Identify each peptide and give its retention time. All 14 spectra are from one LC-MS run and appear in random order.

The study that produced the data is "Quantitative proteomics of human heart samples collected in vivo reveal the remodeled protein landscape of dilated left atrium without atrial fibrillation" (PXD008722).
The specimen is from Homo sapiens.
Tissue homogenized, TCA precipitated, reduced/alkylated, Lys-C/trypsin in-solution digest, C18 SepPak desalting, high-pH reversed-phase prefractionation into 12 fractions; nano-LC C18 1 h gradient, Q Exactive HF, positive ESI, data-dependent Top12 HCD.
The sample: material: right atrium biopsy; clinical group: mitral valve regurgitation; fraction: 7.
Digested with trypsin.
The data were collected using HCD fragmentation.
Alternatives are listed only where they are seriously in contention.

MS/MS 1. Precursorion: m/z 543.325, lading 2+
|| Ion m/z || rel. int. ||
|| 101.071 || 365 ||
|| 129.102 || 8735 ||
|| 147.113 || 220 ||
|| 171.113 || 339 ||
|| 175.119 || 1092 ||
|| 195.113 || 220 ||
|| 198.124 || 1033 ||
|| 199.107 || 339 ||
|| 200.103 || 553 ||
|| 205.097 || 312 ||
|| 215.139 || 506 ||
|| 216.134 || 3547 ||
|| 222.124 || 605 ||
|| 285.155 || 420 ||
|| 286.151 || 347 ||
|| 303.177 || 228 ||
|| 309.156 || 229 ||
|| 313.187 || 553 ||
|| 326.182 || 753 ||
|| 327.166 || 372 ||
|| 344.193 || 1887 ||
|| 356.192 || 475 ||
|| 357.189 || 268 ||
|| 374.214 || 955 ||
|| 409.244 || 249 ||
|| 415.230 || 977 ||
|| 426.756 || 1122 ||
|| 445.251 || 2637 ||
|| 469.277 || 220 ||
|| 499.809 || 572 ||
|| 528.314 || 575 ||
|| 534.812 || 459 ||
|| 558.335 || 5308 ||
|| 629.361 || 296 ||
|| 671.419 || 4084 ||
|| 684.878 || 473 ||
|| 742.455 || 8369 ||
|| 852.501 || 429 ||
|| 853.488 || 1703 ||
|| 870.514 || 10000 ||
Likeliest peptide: SKQAILAAQR
Estimated probability: 0.99
Identified fragments: 175.119 = y1; 303.177 = y2; 374.214 = y3; 445.251 = y4; 558.335 = y5; 671.419 = y6; 742.455 = y7; 870.514 = y8; 499.809 = y9(2+); 216.134 = b2; 344.193 = b3; 415.230 = b4; 528.314 = b5; 286.151 = y2-17; 357.189 = y3-17; 853.488 = y8-17; 198.124 = b2-18; 199.107 = b2-17; 326.182 = b3-18; 327.166 = b3-17; 534.812 = p-17(2+); 200.103 = internal QA; 313.187 = internal QAI; 101.071 = imm. Q
Elution time: 11.5 minutes

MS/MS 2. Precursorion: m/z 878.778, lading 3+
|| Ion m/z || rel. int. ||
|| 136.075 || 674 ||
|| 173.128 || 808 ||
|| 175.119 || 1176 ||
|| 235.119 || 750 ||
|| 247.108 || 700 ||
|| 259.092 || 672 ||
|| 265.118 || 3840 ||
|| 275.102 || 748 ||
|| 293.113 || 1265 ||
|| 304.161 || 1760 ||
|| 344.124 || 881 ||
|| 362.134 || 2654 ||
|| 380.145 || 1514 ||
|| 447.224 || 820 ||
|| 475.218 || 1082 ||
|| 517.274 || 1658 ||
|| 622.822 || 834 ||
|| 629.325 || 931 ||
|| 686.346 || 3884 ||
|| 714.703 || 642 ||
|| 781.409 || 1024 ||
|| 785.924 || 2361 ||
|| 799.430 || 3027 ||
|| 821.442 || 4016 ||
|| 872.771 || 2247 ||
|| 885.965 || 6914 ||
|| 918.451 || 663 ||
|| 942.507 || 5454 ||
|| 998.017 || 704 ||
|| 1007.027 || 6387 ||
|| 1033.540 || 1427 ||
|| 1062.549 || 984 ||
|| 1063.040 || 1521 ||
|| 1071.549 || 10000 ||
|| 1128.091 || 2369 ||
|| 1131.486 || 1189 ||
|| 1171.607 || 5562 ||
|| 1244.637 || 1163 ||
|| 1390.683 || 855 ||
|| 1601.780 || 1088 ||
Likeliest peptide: EYSIEEIEAGRIPNPHLGPVEER
Estimated probability: 0.99
Identified fragments: 175.119 = y1; 304.161 = y2; 629.325 = y5; 686.346 = y6; 799.430 = y7; 1033.540 = y9; 517.274 = y9(2+); 1244.637 = y11; 622.822 = y11(2+); 785.924 = y14(2+); 821.442 = y15(2+); 885.965 = y16(2+); 942.507 = y17(2+); 1007.027 = y18(2+); 1071.549 = y19(2+); 1128.091 = y20(2+); 1171.607 = y21(2+); 781.409 = y21(3+); 293.113 = b2; 380.145 = b3; 1390.683 = b12; 1601.780 = b14; 918.451 = b16(2+); 998.017 = y18-18(2+); 1062.549 = y19-18(2+); 1063.040 = y19-17(2+); 275.102 = b2-18; 362.134 = b3-18; 475.218 = b4-18; 265.118 = a2; 872.771 = p-18(3+); 235.119 = internal PH; 259.092 = internal EE; 136.075 = imm. Y
Elution time: 47.9 minutes

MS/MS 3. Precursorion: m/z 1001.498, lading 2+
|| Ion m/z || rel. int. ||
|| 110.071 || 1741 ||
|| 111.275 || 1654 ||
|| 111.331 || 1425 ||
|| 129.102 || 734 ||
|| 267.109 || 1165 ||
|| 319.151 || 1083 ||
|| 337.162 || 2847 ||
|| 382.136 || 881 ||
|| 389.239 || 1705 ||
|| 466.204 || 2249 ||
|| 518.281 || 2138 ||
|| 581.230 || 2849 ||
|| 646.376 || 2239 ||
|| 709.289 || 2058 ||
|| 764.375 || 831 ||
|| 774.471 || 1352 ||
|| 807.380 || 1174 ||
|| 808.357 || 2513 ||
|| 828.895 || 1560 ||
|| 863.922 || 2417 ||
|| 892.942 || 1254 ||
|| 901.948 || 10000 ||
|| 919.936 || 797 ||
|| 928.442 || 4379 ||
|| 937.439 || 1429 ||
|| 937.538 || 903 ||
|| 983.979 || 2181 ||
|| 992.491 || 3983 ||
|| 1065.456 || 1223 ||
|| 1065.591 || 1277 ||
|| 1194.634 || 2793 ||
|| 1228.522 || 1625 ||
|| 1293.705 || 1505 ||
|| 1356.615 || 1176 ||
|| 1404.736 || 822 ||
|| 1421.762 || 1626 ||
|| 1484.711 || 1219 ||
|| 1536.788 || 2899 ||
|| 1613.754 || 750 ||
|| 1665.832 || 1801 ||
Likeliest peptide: AQHEDQVEQYKKELEK
Estimated probability: 0.99
Identified fragments: 389.239 = y3; 518.281 = y4; 646.376 = y5; 774.471 = y6; 937.538 = y7; 1065.591 = y8; 1194.634 = y9; 1293.705 = y10; 1421.762 = y11; 1536.788 = y12; 1665.832 = y13; 901.948 = y14(2+); 337.162 = b3; 466.204 = b4; 581.230 = b5; 709.289 = b6; 808.357 = b7; 1065.456 = b9; 1228.522 = b10; 1356.615 = b11; 1484.711 = b12; 1613.754 = b13; 807.380 = b13(2+); 863.922 = b14(2+); 928.442 = b15(2+); 129.102 = y1-18; 1404.736 = y11-17; 892.942 = y14-18(2+); 319.151 = b3-18; 919.936 = b15-17(2+); 992.491 = p-18(2+); 267.109 = internal HE; 382.136 = internal HED; 110.071 = imm. H
Elution time: 21.4 minutes

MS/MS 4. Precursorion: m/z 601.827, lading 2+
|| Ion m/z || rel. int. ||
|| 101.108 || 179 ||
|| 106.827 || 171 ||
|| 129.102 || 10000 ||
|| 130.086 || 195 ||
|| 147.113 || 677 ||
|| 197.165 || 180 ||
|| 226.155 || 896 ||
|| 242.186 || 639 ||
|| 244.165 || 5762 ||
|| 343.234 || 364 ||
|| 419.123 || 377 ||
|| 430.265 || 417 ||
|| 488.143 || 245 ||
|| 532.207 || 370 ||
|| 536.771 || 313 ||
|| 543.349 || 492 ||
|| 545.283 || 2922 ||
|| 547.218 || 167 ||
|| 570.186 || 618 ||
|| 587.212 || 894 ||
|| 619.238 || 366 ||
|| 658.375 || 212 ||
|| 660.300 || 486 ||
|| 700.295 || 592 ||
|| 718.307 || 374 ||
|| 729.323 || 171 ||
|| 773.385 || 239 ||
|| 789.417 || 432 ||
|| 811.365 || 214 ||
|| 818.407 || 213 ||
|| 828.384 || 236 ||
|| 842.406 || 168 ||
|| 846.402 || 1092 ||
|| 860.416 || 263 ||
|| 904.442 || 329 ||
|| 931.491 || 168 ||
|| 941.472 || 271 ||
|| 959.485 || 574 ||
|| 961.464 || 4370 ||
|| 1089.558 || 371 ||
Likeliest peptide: IKGDMDISVPK
Estimated probability: 0.99
Identified fragments: 147.113 = y1; 244.165 = y2; 343.234 = y3; 430.265 = y4; 543.349 = y5; 658.375 = y6; 789.417 = y7; 904.442 = y8; 961.464 = y9; 1089.558 = y10; 242.186 = b2; 660.300 = b6; 773.385 = b7; 860.416 = b8; 959.485 = b9; 129.102 = y1-18; 130.086 = y1-17; 226.155 = y2-18; 536.771 = y10-17(2+); 842.406 = b8-18; 941.472 = b9-18; 931.491 = a9; 419.123 = internal GDMD; 101.108 = imm. K
Elution time: 27.2 minutes

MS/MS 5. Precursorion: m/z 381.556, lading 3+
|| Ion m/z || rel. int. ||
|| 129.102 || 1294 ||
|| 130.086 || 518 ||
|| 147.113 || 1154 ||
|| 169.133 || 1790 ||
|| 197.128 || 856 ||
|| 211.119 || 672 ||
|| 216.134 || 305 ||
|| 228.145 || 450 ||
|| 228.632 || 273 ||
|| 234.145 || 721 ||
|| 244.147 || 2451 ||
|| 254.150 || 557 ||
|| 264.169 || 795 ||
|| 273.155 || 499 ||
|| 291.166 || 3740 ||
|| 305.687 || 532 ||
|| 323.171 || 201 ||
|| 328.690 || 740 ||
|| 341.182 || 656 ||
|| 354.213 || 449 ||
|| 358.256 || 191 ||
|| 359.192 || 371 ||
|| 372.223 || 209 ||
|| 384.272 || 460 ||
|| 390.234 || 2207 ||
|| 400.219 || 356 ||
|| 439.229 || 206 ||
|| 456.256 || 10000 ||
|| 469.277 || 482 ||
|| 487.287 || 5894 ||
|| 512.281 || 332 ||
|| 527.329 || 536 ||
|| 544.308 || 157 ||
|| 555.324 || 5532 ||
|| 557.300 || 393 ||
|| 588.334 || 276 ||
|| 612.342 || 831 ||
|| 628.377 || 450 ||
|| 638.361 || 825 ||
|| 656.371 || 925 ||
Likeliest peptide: ARIDVTPVGSK
Estimated probability: 0.99
Identified fragments: 147.113 = y1; 234.145 = y2; 291.166 = y3; 390.234 = y4; 487.287 = y5; 244.147 = y5(2+); 588.334 = y6; 228.145 = b2; 456.256 = b4; 228.632 = b4(2+); 555.324 = b5; 656.371 = b6; 328.690 = b6(2+); 129.102 = y1-18; 130.086 = y1-17; 216.134 = y2-18; 273.155 = y3-18; 372.223 = y4-18; 469.277 = y5-18; 211.119 = b2-17; 439.229 = b4-17; 638.361 = b6-18; 527.329 = a5; 628.377 = a6; 169.133 = internal PV-28; 197.128 = internal PV; 254.150 = internal PVG; 341.182 = internal PVGS
Elution time: 17.8 minutes

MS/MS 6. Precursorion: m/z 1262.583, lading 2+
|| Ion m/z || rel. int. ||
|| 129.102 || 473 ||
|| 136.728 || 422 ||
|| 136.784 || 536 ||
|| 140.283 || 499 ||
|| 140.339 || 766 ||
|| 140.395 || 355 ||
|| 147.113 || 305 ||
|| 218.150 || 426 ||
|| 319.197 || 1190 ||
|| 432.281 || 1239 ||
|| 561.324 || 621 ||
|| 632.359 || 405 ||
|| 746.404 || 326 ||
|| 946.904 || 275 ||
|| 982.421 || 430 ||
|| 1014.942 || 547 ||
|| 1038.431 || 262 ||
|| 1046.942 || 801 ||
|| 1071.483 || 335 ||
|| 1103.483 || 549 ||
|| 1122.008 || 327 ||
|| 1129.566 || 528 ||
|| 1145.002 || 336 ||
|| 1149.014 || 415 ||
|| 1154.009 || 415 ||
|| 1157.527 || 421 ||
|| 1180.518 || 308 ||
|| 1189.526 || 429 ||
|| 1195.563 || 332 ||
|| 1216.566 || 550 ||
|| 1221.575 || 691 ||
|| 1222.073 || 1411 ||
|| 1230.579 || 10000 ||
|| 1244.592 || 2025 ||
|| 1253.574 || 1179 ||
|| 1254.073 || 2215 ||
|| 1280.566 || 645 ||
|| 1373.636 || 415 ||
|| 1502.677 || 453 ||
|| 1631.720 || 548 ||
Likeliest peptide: VKEMNERLEDEEEM(+15.99)NAELTAK
Estimated probability: 0.99
Identified fragments: 147.113 = y1; 218.150 = y2; 319.197 = y3; 432.281 = y4; 561.324 = y5; 632.359 = y6; 746.404 = y7; 1280.566 = y11; 1129.566 = b9; 1244.592 = b10; 1373.636 = b11; 1502.677 = b12; 1631.720 = b13; 946.904 = b15(2+); 982.421 = b16(2+); 1046.942 = b17(2+); 1103.483 = b18(2+); 1154.009 = b19(2+); 1189.526 = b20(2+); 129.102 = y1-18; 1216.566 = y11-64; 1038.431 = b17-17(2+); 1145.002 = b19-18(2+); 1180.518 = b20-18(2+); 1230.579 = p-64(2+); 1253.574 = p-18(2+); 1254.073 = p-17(2+)
Elution time: 26.9 minutes

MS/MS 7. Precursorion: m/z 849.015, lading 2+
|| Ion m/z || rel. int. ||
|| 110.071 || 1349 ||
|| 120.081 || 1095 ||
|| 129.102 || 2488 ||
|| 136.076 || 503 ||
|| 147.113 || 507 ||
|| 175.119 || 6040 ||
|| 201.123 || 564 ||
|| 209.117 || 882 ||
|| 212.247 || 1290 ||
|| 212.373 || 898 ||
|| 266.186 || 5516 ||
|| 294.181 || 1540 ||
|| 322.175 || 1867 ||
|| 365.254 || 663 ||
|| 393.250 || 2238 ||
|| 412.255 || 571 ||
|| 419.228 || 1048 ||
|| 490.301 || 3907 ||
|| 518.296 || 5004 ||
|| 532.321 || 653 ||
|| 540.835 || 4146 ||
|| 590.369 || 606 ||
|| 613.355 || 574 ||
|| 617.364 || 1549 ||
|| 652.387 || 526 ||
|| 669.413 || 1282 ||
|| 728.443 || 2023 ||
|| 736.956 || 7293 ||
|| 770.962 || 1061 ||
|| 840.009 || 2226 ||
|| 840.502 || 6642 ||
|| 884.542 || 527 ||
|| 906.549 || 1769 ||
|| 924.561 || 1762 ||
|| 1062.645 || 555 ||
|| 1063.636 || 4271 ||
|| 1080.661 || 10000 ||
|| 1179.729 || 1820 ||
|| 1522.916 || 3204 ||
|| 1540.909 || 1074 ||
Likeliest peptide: (-17.03)-QLPPVVPVSKPGALRR
Estimated probability: 0.99
Identified fragments: 175.119 = y1; 669.413 = y6; 884.542 = y8; 1080.661 = y10; 540.835 = y10(2+); 1179.729 = y11; 590.369 = y11(2+); 736.956 = y14(2+); 322.175 = b3; 419.228 = b4; 518.296 = b5; 617.364 = b6; 1522.916 = b15; 652.387 = y6-17; 1062.645 = y10-18; 1063.636 = y10-17; 532.321 = y10-17(2+); 728.443 = y14-17(2+); 294.181 = a3; 490.301 = a5; 840.009 = p-18(2+); 840.502 = p-17(2+); 393.250 = internal PPVV; 412.255 = internal PVSK
Elution time: 40.9 minutes

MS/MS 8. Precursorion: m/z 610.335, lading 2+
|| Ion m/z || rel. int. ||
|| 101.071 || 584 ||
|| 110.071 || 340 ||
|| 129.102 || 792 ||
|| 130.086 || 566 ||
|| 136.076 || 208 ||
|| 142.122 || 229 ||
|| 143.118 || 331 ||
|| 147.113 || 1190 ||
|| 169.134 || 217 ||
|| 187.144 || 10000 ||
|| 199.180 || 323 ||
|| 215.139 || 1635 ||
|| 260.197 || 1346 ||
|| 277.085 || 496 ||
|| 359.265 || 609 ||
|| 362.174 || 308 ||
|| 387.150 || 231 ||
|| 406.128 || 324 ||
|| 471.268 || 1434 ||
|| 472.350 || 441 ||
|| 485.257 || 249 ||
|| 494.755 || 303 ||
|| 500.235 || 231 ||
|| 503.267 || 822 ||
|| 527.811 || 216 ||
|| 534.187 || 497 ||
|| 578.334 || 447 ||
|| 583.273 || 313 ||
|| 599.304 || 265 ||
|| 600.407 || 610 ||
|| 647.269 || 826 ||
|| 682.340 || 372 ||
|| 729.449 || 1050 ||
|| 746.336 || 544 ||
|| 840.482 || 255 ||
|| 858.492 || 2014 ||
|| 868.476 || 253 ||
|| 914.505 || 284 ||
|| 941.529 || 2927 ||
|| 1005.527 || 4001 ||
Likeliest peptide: TIM(+15.99)EEQLVLK
Estimated probability: 0.99
Identified fragments: 147.113 = y1; 260.197 = y2; 359.265 = y3; 472.350 = y4; 600.407 = y5; 729.449 = y6; 858.492 = y7; 1005.527 = y8; 503.267 = y8(2+); 215.139 = b2; 362.174 = b3; 129.102 = y1-18; 130.086 = y1-17; 840.482 = y7-18; 941.529 = y8-64; 471.268 = y8-64(2+); 494.755 = y8-17(2+); 187.144 = a2; 578.334 = p-64(2+); 277.085 = internal M(+15.99)E; 387.150 = internal EEQ; 406.128 = internal M(+15.99)EE; 500.235 = internal EEQL; 534.187 = internal M(+15.99)EEQ; 101.071 = imm. Q
Elution time: 32.4 minutes

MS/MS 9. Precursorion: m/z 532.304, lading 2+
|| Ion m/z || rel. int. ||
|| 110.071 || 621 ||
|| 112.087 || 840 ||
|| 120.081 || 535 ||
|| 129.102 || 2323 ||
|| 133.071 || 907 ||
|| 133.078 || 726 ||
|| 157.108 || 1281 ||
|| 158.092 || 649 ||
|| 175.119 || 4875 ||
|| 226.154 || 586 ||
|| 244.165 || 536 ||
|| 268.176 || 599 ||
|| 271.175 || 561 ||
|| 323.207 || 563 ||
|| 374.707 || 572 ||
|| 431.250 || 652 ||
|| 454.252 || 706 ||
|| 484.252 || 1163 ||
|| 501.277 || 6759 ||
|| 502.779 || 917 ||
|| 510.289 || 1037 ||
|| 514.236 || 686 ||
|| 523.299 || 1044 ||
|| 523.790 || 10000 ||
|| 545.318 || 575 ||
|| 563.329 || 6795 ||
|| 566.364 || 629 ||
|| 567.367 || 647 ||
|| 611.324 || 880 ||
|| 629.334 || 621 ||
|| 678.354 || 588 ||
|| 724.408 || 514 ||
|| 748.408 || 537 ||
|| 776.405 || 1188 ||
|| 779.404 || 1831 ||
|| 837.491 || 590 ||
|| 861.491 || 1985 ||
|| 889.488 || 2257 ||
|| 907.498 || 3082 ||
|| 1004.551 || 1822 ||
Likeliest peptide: RKTDQFLR
Estimated probability: 0.99
Identified fragments: 175.119 = y1; 563.329 = y4; 678.354 = y5; 779.404 = y6; 907.498 = y7; 454.252 = y7(2+); 501.277 = b4; 629.334 = b5; 776.405 = b6; 889.488 = b7; 157.108 = y1-18; 158.092 = y1-17; 271.175 = y2-17; 545.318 = y4-18; 268.176 = b2-17; 484.252 = b4-17; 611.324 = b5-18; 748.408 = a6; 861.491 = a7; 523.299 = p-18(2+); 523.790 = p-17(2+); 112.087 = imm. R-17; 120.081 = imm. F
Elution time: 10.4 minutes

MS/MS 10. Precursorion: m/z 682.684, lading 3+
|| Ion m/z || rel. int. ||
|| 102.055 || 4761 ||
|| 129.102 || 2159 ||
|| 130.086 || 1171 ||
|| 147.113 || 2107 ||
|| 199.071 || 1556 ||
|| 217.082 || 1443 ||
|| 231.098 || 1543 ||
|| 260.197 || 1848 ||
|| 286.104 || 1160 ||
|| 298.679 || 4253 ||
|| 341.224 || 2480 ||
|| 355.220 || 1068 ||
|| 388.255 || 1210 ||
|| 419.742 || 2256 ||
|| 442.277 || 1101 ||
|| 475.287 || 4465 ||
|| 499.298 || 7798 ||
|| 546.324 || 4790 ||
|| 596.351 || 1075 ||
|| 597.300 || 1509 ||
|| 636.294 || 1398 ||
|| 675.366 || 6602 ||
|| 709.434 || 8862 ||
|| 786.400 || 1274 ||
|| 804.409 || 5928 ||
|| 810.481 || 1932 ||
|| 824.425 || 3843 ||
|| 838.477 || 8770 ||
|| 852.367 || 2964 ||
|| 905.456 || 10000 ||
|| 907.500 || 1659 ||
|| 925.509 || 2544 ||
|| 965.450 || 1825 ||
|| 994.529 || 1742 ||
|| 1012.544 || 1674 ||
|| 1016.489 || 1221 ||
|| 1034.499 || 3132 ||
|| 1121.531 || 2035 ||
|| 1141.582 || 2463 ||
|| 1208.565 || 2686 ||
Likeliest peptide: LRTAGPLESSETEEASQLK
Estimated probability: 0.99
Identified fragments: 147.113 = y1; 260.197 = y2; 388.255 = y3; 475.287 = y4; 546.324 = y5; 675.366 = y6; 804.409 = y7; 905.456 = y8; 1034.499 = y9; 1121.531 = y10; 1208.565 = y11; 442.277 = b4; 499.298 = b5; 596.351 = b6; 298.679 = b6(2+); 709.434 = b7; 355.220 = b7(2+); 838.477 = b8; 419.742 = b8(2+); 925.509 = b9; 1012.544 = b10; 1141.582 = b11; 129.102 = y1-18; 130.086 = y1-17; 786.400 = y7-18; 1016.489 = y9-18; 907.500 = b9-18; 994.529 = b10-18; 810.481 = a8; 199.071 = internal ES-18; 217.082 = internal ES; 231.098 = internal ET; 102.055 = imm. E
Probably co-isolated: LRDPDINPC(+57.02)LSESDASTR (3+, m/z 682.66): 597.300 = b5; 636.294 = y6; 824.425 = b7; 852.367 = y8; 965.450 = y9
Elution time: 28.7 minutes

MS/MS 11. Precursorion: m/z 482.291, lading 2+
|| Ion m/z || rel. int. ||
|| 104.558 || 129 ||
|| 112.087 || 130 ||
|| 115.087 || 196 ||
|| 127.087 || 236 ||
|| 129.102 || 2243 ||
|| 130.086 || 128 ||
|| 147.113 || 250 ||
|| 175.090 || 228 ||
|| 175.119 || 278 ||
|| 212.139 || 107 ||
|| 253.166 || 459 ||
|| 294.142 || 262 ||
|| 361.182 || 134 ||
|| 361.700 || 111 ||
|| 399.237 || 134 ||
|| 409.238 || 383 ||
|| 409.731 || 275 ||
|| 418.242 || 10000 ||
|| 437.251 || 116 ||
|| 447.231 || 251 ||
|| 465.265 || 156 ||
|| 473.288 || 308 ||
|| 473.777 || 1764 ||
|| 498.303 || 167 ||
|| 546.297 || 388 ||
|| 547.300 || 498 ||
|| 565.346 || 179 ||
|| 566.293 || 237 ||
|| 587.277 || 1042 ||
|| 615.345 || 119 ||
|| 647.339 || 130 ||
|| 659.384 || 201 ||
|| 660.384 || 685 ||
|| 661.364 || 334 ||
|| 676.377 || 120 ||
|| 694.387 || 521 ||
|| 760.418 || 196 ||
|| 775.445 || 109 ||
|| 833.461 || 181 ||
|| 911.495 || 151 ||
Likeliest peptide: LREVYRK
Estimated probability: 0.99
Identified fragments: 147.113 = y1; 565.346 = y4; 694.387 = y5; 399.237 = b3; 498.303 = b4; 661.364 = b5; 409.238 = b6(2+); 129.102 = y1-18; 130.086 = y1-17; 676.377 = y5-18; 833.461 = y6-17; 253.166 = b2-17; 473.288 = p-18(2+); 473.777 = p-17(2+); 112.087 = imm. R-17
Elution time: 6.2 minutes

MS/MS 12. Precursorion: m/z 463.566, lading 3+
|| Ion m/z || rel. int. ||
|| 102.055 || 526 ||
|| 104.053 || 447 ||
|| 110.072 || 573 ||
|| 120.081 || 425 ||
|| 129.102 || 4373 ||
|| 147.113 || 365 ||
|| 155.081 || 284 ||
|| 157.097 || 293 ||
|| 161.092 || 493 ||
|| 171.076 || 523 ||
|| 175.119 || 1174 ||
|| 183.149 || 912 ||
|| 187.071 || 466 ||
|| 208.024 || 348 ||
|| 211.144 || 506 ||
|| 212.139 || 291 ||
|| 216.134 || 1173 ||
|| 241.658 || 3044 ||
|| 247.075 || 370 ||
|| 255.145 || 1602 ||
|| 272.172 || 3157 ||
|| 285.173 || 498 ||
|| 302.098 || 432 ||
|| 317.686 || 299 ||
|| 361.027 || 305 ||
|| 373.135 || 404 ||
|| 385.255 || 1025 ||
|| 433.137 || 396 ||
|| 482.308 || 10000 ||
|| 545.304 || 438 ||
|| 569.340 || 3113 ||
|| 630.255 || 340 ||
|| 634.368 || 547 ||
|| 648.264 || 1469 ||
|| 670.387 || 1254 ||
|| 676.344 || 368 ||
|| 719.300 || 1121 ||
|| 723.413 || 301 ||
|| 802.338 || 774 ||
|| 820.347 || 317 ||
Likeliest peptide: SKMDGEATSPLPR
Estimated probability: 0.99
Identified fragments: 175.119 = y1; 272.172 = y2; 385.255 = y3; 482.308 = y4; 241.658 = y4(2+); 569.340 = y5; 285.173 = y5(2+); 670.387 = y6; 216.134 = b2; 648.264 = b6; 719.300 = b7; 820.347 = b8; 255.145 = y2-17; 723.413 = y7-18; 630.255 = b6-18; 802.338 = b8-18; 183.149 = internal PL-28; 187.071 = internal GE; 211.144 = internal PL; 247.075 = internal MD; 302.098 = internal DGE; 373.135 = internal DGEA; 433.137 = internal MDGE; 102.055 = imm. E; 104.053 = imm. M
Elution time: 19.2 minutes

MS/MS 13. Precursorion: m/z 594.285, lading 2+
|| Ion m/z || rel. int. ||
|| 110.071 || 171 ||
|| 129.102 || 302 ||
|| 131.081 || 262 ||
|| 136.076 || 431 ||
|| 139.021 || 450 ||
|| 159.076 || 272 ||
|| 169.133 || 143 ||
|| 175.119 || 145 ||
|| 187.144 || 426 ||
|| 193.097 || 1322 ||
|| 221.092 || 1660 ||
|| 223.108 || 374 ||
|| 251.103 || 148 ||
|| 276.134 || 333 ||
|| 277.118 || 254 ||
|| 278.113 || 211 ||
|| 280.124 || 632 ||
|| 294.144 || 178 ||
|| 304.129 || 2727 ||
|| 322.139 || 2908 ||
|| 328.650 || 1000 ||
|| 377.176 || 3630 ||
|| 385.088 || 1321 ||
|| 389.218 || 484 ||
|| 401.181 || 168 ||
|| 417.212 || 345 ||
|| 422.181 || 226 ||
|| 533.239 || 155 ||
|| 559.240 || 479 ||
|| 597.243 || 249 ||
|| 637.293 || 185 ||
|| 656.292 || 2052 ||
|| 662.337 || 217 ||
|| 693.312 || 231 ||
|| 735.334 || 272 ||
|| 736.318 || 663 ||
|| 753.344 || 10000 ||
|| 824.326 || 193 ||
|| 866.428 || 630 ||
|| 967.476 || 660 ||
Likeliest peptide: GYTLPPHC(+57.02)SR
Estimated probability: 0.99
Identified fragments: 175.119 = y1; 422.181 = y3; 559.240 = y4; 656.292 = y5; 328.650 = y5(2+); 753.344 = y6; 377.176 = y6(2+); 866.428 = y7; 967.476 = y8; 221.092 = b2; 322.139 = b3; 735.334 = y6-18; 736.318 = y6-17; 304.129 = b3-18; 417.212 = b4-18; 193.097 = a2; 294.144 = a3; 110.071 = imm. H; 136.076 = imm. Y
Elution time: 18.8 minutes

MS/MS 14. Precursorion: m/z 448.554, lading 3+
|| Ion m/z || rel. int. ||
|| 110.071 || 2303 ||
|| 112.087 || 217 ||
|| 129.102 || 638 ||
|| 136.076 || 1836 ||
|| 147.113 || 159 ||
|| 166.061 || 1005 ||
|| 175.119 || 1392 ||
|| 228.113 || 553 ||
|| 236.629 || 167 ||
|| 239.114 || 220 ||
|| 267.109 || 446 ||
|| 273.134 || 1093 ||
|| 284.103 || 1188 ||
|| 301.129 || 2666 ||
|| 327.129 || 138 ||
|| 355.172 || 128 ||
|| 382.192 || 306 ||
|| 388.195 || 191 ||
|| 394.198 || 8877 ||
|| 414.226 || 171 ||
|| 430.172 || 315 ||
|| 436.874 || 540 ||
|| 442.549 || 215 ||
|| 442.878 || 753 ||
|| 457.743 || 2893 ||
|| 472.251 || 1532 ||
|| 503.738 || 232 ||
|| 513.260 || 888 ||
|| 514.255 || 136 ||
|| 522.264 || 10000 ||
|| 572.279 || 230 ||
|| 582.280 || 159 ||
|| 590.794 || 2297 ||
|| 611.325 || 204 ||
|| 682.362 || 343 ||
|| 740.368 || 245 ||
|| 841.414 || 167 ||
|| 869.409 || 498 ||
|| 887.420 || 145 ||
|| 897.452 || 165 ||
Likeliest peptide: YHESQARPAER
Estimated probability: 0.99
Identified fragments: 175.119 = y1; 472.251 = y4; 236.629 = y4(2+); 414.226 = y7(2+); 457.743 = y8(2+); 522.264 = y9(2+); 590.794 = y10(2+); 394.198 = y10(3+); 301.129 = b2; 430.172 = b3; 228.113 = y4-17(2+); 611.325 = y5-17; 682.362 = y6-17; 897.452 = y8-17; 513.260 = y9-18(2+); 582.280 = y10-17(2+); 273.134 = a2; 442.549 = p-18(3+); 442.878 = p-17(3+); 239.114 = internal HE-28; 267.109 = internal HE; 110.071 = imm. H; 112.087 = imm. R-17; 136.076 = imm. Y
Elution time: 5.6 minutes